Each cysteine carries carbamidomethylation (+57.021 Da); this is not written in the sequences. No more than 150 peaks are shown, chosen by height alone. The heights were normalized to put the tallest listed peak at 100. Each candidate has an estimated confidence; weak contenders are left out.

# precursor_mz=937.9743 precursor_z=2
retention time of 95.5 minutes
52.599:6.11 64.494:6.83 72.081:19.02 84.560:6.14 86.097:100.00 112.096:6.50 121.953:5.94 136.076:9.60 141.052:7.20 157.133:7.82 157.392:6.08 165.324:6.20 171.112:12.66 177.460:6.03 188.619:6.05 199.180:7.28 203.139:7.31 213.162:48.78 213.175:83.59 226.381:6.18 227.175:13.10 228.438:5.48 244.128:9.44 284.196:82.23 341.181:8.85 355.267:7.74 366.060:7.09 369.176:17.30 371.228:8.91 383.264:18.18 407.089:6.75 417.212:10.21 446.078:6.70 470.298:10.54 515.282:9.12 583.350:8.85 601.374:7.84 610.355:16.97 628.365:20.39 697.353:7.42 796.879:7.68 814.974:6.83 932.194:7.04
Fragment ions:
72.081 → imm. V
86.097 → imm. L/I
171.112 → b2+
199.180 → internal-LI-CO
227.175 → internal-LI
244.128 → internal-VSG
284.196 → b3+
355.267 → a4+
383.264 → b4+
470.298 → b5+
610.355 → b7-H2O+
628.365 → b7+
Possible sequences:
1. GLIVSGTPEAEEMEATLK (0.90)
Modified residues: none | Elemental formula: C80H135N19O30S | Calculated monoisotopic mass: 1873.9343 Da | Precursor error: -0.1 ppm | Explained intensity: 47% | Bond coverage: 5 of 17 | Protein match: Pheromone-processing carboxypeptidase KEX1 (CNAG_02494, J9VRT9) | Residues: 277-294

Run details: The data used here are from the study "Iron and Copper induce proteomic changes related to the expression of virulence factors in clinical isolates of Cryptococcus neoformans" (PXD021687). The sample was taken from Cryptococcus neoformans VNI. Sample details: strain: clinical isolate 2807 (VNI); material: cytoplasmic protein extract of yeast cells; medium: minimal medium. Protein digestion was performed with trypsin. These spectra were measured on Q Exactive HF.